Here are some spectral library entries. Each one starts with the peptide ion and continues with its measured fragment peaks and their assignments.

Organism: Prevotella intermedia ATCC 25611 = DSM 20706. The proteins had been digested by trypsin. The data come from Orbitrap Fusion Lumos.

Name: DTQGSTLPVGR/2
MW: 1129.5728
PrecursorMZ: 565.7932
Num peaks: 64
84.04 5 imm Q-NH3
86.10 9 imm L/I
101.07 17 imm Q
129.07 3
129.10 5
144.06 7
147.11 4
169.13 2 PV-CO internal
171.08 2
173.13 3
175.12 4 y1+
180.10 8
186.09 5 QG internal
189.09 17 a2+
197.13 3 PV internal
199.07 21 b2-H2O+
212.10 3 TQ-H2O internal
214.63 3
216.10 8
217.08 11 b2+
230.11 4 TQ internal
232.14 8 y2+
240.10 6
244.16 5
261.13 4
271.10 2
318.18 5
323.13 2
327.13 12 b3-H2O+
331.21 2 y3+
339.13 9
341.14 4
345.14 4 b3+
357.14 4
391.20 2
402.16 8 b4+
408.22 3
409.23 3
411.23 6 y4-NH3+
417.24 4
428.26 79 y4+
439.75 4
448.75 31 y9-H2O++
452.21 3
541.34 22 y5+
548.27 3
554.22 4
573.33 6
642.39 30 y6+
660.33 2
662.34 3
667.30 2
674.38 8
675.39 10
693.40 4
729.42 28 y7+
750.42 3
756.35 5
768.44 7 y8-H2O+
786.45 100 y8+
859.44 2
869.43 7
897.48 15 y9-NH3+
914.50 15 y9+
Assignment confidence: 0.99

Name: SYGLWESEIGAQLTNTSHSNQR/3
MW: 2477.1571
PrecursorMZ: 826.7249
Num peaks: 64
120.08 12
132.90 6
136.08 8 imm Y
141.10 6
143.12 11
159.09 33 imm W
174.60 6
217.08 8 ES internal
223.11 75 a2+
251.10 41 b2+
257.12 8 GAQ internal
263.14 7
295.64 6
296.12 8
299.10 6
300.17 9 LW internal
301.15 7
308.02 6
308.12 100 b3+
316.13 17 WE internal
319.14 43
346.12 9 ESE internal
370.21 12 IGAQ internal
393.21 28 a4+
403.16 13 WES internal
417.22 11 y3+
421.21 7 b4+
432.22 22
449.18 6
504.25 30 y4+
531.29 14
579.29 10 y10++
607.28 7 b5+
641.31 18 y5+
707.34 32 y13++
728.34 22 y6+
763.89 19 y14++
828.41 8 y15++
829.39 18 y7+
837.06 9
863.42 11 y16-NH3++
871.92 29 y16++
919.43 7
927.43 8 y17-H2O++
927.94 18 y17-NH3++
936.44 16 y17++
936.95 30 y17++ 13C
943.43 39 y8+
1002.79 7
1020.98 16 y18-NH3++
1028.47 8
1029.48 26 y18++
1029.99 40 y18++ 13C
1044.48 63 y9+
1086.08 8
1114.54 9 y20++
1140.54 7 y10-NH3+
1157.56 43 y10+
1268.59 14 y11-NH3+
1285.63 36 y11+
1356.68 12
1396.66 8 y13-NH3+
1413.68 47 y13+
1743.81 8
Assignment confidence: 0.99

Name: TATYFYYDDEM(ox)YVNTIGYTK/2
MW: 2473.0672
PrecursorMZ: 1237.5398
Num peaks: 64
120.08 11 imm F
129.10 7 y1-H2O+
130.09 7 y1-NH3+
136.08 46 imm Y
145.10 11 a2+
147.11 13 y1+
173.09 30 b2+
178.25 15
230.15 7 y2-H2O+
237.12 27 TY-CO internal
247.11 9 TY-H2O internal
248.16 26 y2+
256.13 62 b3-H2O+
265.12 34 TY internal
274.14 38 b3+
283.14 35 YF-CO internal
291.13 7
299.14 8
302.15 6
311.14 37 YF internal
318.14 18 ATY-H2O internal
336.16 7 ATY internal
374.17 7
376.19 11
391.20 14
392.18 7
394.18 19 TYF-H2O internal
401.18 13
403.20 8
409.21 8
411.22 11 y3+
412.19 17 TYF internal
419.19 36 b4-H2O+
468.25 100 y4+
474.20 9 YFY internal
521.24 6
538.27 11
548.25 9
556.28 8 a5+
557.24 7
560.31 6
566.26 18 b5-H2O+
581.33 33 y5+
584.27 7 b5+
670.20 13
682.38 31 y6+
729.32 16 b6-H2O+
769.27 8
779.40 9 y7-NH3+
796.42 72 y7+
895.49 23 y8+
1058.55 33 y9+
1141.59 10 y10-CH4SO+
1205.58 7 y10+
1270.63 8 y11-CH4SO+
1385.65 13 y12-CH4SO+
1449.66 9 y12+
1500.68 17 y13-CH4SO+
1564.69 24 y13+
1663.75 19 y14-CH4SO+
1727.74 23 y14+
1826.80 15
1890.82 11 y15+
1973.88 10 y16-CH4SO+
Assignment confidence: 0.99